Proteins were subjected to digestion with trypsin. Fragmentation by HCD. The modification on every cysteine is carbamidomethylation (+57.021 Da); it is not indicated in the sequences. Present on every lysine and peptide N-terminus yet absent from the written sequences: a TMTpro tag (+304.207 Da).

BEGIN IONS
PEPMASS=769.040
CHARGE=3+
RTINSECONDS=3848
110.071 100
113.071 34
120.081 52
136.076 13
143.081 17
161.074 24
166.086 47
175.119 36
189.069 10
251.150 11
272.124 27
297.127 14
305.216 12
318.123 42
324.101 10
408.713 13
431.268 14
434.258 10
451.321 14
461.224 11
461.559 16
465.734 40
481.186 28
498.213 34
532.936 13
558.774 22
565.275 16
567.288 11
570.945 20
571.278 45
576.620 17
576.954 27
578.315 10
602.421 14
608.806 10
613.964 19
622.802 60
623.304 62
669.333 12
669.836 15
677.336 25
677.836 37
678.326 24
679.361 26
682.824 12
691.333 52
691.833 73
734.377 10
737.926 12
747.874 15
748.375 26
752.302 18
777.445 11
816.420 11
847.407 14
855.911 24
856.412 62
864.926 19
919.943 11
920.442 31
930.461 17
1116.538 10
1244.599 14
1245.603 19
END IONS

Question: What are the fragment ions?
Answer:
* 166.086 = y1+
* 297.127 = y2+
* 434.258 = b1+
* 578.315 = b3+
* 679.361 = b4+
* 816.420 = b5+
* 408.713 = b5++
* 930.461 = b6+
* 465.734 = b6++
* 1116.538 = b7+
* 558.774 = b7++
* 1244.599 = b8+
* 622.802 = b8++
* 691.333 = b9++
* 747.874 = b10++
* 855.911 = b12++
* 919.943 = b13++
* 682.824 = b9-NH3++
* 847.407 = b12-NH3++
* 110.071 = immonium H
* 120.081 = immonium F
* 305.216 = intact tag
* 623.304 = b8++ 13C
* 691.833 = b9++ 13C
* 748.375 = b10++ 13C
* 1245.603 = b8+ 13C

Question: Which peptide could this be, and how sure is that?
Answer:
#1 EGSTHNWQHITDQIGMF - 99%

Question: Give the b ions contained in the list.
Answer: b1, b3, b4, b5, b6, b7, b8, b9, b10, b12 and b13.

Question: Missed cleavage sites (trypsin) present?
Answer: No missed sites.

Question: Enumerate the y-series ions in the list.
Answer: y1 and y2.

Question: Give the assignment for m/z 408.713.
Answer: It is b5++ at m/z 408.713: the first 5 residues (EGSTH), charge 2+.